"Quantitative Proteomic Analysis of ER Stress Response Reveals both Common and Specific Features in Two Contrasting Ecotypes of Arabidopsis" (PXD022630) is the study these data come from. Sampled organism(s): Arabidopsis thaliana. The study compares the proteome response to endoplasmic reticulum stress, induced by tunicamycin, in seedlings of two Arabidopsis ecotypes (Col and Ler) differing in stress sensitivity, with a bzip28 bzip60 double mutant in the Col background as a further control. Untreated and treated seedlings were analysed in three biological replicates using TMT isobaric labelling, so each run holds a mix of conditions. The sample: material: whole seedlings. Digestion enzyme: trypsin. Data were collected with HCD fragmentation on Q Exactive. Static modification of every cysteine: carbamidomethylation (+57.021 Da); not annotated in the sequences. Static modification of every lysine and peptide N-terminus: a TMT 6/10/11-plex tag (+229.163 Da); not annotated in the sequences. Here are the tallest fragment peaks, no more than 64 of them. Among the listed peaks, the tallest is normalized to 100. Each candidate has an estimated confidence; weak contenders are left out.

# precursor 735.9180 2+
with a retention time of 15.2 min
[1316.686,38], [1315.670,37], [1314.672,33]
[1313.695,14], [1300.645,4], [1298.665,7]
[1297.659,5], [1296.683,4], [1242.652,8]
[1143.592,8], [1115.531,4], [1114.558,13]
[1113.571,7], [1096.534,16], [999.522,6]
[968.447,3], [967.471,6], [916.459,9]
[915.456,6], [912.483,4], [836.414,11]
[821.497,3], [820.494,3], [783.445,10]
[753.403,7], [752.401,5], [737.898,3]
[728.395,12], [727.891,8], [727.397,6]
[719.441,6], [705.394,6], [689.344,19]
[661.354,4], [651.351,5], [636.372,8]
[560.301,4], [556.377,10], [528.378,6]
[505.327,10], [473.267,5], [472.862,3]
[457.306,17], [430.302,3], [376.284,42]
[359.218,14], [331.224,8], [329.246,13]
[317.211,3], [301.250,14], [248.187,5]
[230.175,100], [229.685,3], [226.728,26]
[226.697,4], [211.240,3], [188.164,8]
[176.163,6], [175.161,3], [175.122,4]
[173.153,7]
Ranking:
1) VQVYTCDK [very strong]
Modifications: only the fixed ones
Molecular formula: C59[13C]8H109N13[15N]2O19S
Precursor error: +17.7 ppm
Intensity explained: 38%
Bonds covered: 6 of 7
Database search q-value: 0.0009
Measured neutral mass: 1469.821 Da
Order not fixed by the main ion series: C6-D7
Identified fragments:
376.284 → y1+
651.351 → y3+
752.401 → y4+
915.456 → y5+
329.246 → b1+
457.306 → b2+
556.377 → b3+
719.441 → b4+
820.494 → b5+
301.250 → a1+
528.378 → a3+
727.397 → parent-NH3++
230.175 → cleaved tag
727.891 → parent-NH3++ 13C
728.395 → parent-NH3++ 13C2
821.497 → b5+ 13C